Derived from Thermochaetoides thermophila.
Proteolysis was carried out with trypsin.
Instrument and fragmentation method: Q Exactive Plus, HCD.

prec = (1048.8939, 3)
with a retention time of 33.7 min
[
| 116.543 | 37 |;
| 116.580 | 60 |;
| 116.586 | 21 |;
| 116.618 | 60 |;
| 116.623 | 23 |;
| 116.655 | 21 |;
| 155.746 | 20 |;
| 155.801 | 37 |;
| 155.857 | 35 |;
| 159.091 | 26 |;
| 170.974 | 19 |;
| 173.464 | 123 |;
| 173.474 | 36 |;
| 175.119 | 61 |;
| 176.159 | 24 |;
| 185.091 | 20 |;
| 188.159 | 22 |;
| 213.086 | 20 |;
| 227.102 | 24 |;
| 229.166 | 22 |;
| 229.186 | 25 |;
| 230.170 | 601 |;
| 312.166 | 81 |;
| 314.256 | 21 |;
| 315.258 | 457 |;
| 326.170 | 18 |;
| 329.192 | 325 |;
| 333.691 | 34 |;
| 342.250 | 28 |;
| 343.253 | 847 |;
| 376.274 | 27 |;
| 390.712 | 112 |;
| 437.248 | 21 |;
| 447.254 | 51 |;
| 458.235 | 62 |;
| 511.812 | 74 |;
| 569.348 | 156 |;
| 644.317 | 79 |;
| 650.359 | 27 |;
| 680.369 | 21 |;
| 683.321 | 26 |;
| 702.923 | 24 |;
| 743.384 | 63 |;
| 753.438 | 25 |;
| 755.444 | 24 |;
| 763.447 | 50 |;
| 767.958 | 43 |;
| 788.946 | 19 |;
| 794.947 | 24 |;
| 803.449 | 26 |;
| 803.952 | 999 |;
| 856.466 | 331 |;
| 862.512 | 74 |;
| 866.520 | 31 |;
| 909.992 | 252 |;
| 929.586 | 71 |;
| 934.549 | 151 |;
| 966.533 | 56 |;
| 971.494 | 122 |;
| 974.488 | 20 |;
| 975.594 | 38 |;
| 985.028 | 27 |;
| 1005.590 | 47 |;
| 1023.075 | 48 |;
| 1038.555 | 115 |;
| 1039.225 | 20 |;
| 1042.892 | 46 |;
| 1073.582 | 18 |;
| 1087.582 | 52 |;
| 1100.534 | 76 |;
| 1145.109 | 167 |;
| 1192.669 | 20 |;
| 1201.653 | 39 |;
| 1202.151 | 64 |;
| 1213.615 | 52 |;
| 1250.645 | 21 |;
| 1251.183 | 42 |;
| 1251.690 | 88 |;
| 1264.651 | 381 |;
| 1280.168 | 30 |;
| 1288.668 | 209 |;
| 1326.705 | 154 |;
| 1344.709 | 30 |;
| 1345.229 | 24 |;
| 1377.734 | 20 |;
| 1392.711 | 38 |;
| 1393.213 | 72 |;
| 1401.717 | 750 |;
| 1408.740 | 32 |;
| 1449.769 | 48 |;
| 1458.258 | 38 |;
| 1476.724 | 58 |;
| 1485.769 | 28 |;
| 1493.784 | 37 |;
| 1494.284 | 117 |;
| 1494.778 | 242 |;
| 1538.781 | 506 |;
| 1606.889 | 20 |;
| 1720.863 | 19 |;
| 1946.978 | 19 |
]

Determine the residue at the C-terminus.
R, arginine.

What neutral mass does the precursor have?
3143.660 Da = 3 × (m/z − 1.00728).

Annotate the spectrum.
[(175.119, "y1+ +R"), (329.192, "y3+ +PG"), (458.235, "y4+ +E"), (644.317, "y5+ +W"), (743.384, "y6+ +V"), (856.466, "y7+ +L"), (971.494, "y8+ +D"), (1100.534, "y9+ +E"), (1213.615, "y10+ +L"), (1326.705, "y11+ +L"), (1538.781, "y13+ +PD"), (1288.668, "y23++"), (1401.717, "y25++ +PE"), (343.253, "b1+ +(tmt)-I"), (569.348, "b3+ +PE"), (753.438, "b5+ +PS"), (866.520, "b6+ +I"), (511.812, "b7++ +R"), (702.923, "b11++"), (1606.889, "b13+ +SD"), (803.952, "b13++"), (909.992, "b15++ +PD"), (966.533, "b16++ +L"), (1023.075, "b17++ +L"), (1145.109, "b19++ +ED"), (1201.653, "b20++ +L"), (1251.183, "b21++ +V"), (1408.740, "b23++ +WE"), (312.166, "y3-NH3+"), (1392.711, "y25-H2O++"), (1393.213, "y25-NH3++"), (1005.590, "b7-NH3+"), (794.947, "b13-H2O++"), (315.258, "a1+"), (1042.892, "prec-H2O+++"), (185.091, "PS internal"), (213.086, "DP internal"), (227.102, "PE internal"), (326.170, "PDL internal"), (680.369, "PEPSIR internal"), (683.321, "PDLLED internal"), (159.091, "Imm-W"), (230.170, "cleaved tag"), (1202.151, "b20++ isotope"), (1251.690, "b21++ isotope")]

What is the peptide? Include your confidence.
{"(tmt)-IPEPSIRPSVVSDPDLLEDLVWEPGR": 0.99}

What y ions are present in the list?
y1, y3, y4, y5, y6, y7, y8, y9, y10, y11, y13, y23 and y25.

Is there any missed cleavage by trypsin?
No.